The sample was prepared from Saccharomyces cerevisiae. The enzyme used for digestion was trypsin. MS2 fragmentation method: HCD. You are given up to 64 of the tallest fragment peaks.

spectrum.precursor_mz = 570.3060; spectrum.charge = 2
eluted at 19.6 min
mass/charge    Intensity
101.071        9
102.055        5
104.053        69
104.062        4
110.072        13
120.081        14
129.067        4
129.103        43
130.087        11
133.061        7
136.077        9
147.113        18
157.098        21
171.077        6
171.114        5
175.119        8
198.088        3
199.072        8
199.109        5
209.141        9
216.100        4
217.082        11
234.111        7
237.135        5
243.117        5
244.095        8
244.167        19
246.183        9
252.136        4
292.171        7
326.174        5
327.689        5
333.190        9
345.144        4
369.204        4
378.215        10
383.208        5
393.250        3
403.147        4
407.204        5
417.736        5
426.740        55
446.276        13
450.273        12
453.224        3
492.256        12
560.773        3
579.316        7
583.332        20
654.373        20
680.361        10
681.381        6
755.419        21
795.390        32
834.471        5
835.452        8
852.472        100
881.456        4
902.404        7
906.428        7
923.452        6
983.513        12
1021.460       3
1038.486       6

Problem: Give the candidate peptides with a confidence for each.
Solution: GVMPTAHLSAR
Confidence: 99%
Could also be: nothing close

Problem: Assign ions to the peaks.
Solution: 852.47 y8, 104.05 immonium M, 426.74 y8^2, 129.10 a2, 755.42 y7, 157.10 b2, 654.37 y6, 583.33 y5, 110.07 immonium H, 446.28 y4, 983.51 y9, 492.26 y9^2, 378.22 y7^2, 333.19 y3, 835.45 y8-NH3, 175.12 y1, 292.17 y5^2, 327.69 y6^2, 199.11 int PT, 407.20 int PTAH, 834.47 y8-H2O, 417.74 y8-H2O^2, 171.11 int PT-CO, 369.20 y7-H2O^2

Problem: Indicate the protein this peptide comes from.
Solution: Uncharacterized ABC transporter ATP-binding protein YDR061W (YDR061W, Q12298), residues 90 to 100.

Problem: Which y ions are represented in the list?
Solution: y1, y3, y4, y5, y6, y7, y8 and y9.

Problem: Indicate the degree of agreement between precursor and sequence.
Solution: Calculated m/z 570.3031 implies an error of +5.0 ppm.